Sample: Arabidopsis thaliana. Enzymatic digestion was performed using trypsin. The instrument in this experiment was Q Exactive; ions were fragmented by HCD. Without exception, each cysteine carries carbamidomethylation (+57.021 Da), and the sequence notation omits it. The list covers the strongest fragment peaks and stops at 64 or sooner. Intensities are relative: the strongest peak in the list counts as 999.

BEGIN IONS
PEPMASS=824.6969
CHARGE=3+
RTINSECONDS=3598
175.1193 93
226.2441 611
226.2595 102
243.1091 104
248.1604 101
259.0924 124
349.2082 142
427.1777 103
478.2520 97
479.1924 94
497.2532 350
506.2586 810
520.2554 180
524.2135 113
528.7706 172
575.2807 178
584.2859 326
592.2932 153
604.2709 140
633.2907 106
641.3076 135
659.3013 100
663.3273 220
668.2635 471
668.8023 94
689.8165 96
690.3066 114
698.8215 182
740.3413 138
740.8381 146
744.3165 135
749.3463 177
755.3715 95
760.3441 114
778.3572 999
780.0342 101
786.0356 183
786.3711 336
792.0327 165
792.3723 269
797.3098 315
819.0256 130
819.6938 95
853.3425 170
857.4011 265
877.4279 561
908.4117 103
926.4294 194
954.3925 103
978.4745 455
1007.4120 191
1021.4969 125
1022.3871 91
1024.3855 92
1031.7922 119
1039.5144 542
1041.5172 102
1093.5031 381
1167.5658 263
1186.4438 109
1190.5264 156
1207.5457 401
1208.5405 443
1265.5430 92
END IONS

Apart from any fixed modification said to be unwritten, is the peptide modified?
Yes, it is modified: phosphorylation on S8.

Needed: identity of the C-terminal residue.
That is lysine (K).

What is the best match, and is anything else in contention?
EEVRDDIS(ph)LQNDTVDANETTK (confidence 0.99)

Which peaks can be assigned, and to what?
243.1091	internal-QN
248.1604	y2
259.0924	b2
349.2082	y3
478.2520	y4
520.2554	b9-98^2
584.2859	b10-98^2
592.2932	y5
604.2709	y11^2
641.3076	b11-98^2
659.3013	y12-18^2
663.3273	y6
698.8215	b12-98^2
744.3165	b6
749.3463	b13-98^2
760.3441	y7-18
778.3572	y7
792.0327	parent-98^3
792.3723	parent-98^3 13C
819.0256	parent-17^3
857.4011	b7
877.4279	y8
926.4294	b8-98
978.4745	y9
1039.5144	b9-98
1093.5031	y10
1167.5658	b10-98
1190.5264	y11-17
1207.5457	y11
1208.5405	y11 13C
1265.5430	b10

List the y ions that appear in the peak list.
y2, y3, y4, y5, y6, y7, y8, y9, y10 and y11.